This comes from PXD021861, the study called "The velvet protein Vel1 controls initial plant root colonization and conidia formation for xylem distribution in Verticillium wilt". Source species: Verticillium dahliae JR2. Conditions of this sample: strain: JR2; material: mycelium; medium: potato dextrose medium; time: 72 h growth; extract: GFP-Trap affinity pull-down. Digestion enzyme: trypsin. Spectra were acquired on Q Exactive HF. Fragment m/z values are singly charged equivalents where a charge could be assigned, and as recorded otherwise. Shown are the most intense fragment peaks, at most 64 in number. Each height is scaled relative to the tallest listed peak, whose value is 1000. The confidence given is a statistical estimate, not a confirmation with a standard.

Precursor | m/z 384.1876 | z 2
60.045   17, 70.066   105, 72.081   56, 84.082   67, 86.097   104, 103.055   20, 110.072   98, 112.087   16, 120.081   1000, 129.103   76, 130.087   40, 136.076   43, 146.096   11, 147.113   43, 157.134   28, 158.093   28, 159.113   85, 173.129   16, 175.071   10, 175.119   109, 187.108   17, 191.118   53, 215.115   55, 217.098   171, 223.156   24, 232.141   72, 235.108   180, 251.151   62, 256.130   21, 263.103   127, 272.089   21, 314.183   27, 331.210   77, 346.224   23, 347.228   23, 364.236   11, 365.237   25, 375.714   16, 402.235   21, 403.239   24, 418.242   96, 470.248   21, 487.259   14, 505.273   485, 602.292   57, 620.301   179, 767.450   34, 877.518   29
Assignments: 175.119 = y1; 232.141 = y2; 331.210 = y3; 418.242 = y4; 505.273 = y5; 620.301 = y6; 263.103 = b2; 158.093 = y1-NH3; 215.115 = y2-NH3; 314.183 = y3-NH3; 487.259 = y5-H2O; 602.292 = y6-H2O; 235.108 = a2; 159.113 = SV-CO internal; 175.071 = SS internal; 187.108 = SV internal; 60.045 = Imm-S; 72.081 = Imm-V; 112.087 = Imm-R-NH3; 120.081 = Imm-F
Putative peptide: FDSSVGR (near certain, 99%)
Error: -0.4 ppm
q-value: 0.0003
Order taken from the database: none